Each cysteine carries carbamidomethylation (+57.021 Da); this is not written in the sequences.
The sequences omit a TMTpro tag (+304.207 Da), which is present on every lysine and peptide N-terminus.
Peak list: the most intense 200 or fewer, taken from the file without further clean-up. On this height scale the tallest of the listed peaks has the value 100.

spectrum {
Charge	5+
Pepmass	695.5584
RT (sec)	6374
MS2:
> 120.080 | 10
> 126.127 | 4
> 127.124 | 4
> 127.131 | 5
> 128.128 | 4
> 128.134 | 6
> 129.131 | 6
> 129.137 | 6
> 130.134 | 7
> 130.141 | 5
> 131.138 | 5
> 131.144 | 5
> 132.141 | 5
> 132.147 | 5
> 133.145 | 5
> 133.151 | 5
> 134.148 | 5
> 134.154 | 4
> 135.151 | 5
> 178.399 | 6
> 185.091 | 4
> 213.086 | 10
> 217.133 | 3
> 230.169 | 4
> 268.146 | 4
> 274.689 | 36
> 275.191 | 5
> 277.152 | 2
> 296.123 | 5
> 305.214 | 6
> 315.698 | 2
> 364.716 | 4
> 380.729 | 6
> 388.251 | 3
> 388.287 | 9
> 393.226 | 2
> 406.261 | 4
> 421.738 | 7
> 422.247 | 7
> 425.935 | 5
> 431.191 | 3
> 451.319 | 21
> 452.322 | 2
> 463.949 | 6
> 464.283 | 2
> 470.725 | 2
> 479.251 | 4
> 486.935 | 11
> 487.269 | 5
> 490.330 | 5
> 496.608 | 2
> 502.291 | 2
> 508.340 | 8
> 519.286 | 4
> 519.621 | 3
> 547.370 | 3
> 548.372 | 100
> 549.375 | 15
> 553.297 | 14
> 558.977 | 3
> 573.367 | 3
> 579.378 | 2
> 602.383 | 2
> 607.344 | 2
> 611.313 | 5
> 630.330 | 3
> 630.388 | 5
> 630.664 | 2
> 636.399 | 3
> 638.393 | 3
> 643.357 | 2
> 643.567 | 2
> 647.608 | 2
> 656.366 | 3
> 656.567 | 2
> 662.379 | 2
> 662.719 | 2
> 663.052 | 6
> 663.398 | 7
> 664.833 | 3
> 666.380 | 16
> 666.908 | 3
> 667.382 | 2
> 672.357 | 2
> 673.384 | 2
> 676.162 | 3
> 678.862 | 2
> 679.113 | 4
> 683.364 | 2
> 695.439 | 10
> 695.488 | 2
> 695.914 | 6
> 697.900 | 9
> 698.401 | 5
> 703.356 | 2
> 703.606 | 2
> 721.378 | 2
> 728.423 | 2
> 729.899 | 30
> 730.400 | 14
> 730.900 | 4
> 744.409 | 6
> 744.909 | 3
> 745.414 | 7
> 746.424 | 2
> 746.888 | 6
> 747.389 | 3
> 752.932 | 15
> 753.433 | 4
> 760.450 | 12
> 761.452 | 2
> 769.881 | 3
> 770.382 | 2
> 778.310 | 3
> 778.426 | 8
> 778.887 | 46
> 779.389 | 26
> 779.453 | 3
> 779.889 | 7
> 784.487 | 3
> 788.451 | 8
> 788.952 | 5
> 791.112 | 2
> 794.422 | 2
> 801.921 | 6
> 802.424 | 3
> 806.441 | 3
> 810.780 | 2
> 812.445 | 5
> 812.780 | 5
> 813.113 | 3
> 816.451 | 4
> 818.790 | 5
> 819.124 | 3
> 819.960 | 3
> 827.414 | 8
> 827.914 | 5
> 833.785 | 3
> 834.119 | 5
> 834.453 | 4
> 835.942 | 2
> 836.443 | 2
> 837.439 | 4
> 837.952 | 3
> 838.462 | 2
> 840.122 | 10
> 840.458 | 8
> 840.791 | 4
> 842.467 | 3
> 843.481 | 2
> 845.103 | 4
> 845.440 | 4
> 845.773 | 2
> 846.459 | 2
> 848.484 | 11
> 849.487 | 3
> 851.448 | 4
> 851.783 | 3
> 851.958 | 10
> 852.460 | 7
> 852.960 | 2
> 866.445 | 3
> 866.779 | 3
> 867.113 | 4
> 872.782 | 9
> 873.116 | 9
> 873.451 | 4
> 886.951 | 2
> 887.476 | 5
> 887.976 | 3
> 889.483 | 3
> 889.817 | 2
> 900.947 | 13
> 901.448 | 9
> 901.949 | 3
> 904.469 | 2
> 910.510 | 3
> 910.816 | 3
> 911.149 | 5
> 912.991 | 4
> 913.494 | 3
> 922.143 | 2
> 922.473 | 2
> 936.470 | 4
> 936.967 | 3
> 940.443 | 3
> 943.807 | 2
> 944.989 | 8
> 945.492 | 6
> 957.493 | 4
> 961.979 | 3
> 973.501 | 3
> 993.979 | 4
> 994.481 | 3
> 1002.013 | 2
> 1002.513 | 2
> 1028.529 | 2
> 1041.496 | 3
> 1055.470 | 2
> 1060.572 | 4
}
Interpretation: TM(ox)IIS(ph)PERLDPFADGGKT(ph)PDPK (prob. 99%)
Mods: oxidation on M2, phosphorylation on S5 and phosphorylation on T18; Chemical formula: C129[13C]21H246N30[15N]6O50P2S; Mass error: +0.6 ppm; Share of listed intensity explained: 64%; Cleavages seen: 15 of 21; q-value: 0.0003; Organism: Homo sapiens; Precursor neutral mass: 3472.756 Da
Fragment assignments:
immonium F 120.080
reporter ion 126.127
reporter ion 127.124
reporter ion 127.131
reporter ion 128.128
reporter ion 128.134
reporter ion 129.131
reporter ion 129.137
reporter ion 130.134
reporter ion 130.141
reporter ion 131.138
reporter ion 131.144
reporter ion 132.141
reporter ion 132.147
reporter ion 133.145
reporter ion 133.151
reporter ion 134.148
reporter ion 134.154
reporter ion 135.151
internal-DP-CO 185.091
internal-DP 213.086
y2^2 274.689
y2^2+i 275.191
tag ion 305.214
y4^2 380.729
b1 406.261
y5-H3PO4^2 422.247
internal-DPFA 431.191
y1 451.319
y1+i 452.322
internal-GK 490.330
y8^3 496.608
y2 548.372
y2+i 549.375
b2 553.297
b3-CH4SO 602.383
internal-PERLD 611.313
internal-DGGK 662.379
y3 663.398
b8^2 664.833
b3 666.380
y7-H3PO4^2 666.908
b3+i 667.382
b9^2 721.378
b10-H3PO4^2 729.899
b10-H3PO4^2+i 730.400
b10-H3PO4^2+2i 730.900
y8^2 744.409
y8^2+i 744.909
y9-H3PO4^2 752.932
y9-H3PO4^2+i 753.433
y4 760.450
y4+i 761.452
b10-H2O^2 769.881
b10-H2O^2+i 770.382
b11-H3PO4^2 778.426
b10^2 778.887
b10^2+i 779.389
b10^2+2i 779.889
y10-H3PO4^2 788.451
y10-H3PO4^2+i 788.952
y9^2 801.921
y9^2+i 802.424
b11^2 827.414
b11^2+i 827.914
y10^2 837.439
b17^3 845.103
b17^3+i 845.440
b17^3+2i 845.773
b5-H3PO4 848.484
b5-H3PO4+i 849.487
b12-H3PO4^2 851.958
b12-H3PO4^2+i 852.460
b12-H3PO4^2+2i 852.960
b13-H3PO4^2 887.476
b13-H3PO4^2+i 887.976
b12^2 900.947
b12^2+i 901.448
b12^2+2i 901.949
y12-H3PO4^2 910.510
b13^2 936.470
b13^2+i 936.967
b14-H3PO4^2 944.989
b14-H3PO4^2+i 945.492
b15-H3PO4^2 973.501
b14^2 993.979
b14^2+i 994.481
b16-H3PO4^2 1002.013
b16-H3PO4^2+i 1002.513

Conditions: Species sampled: Homo sapiens. Conditions of this sample: extract: phosphopeptide enrichment (Fe-NTA). Digestion was done with trypsin. Setup: Orbitrap Fusion Lumos, HCD.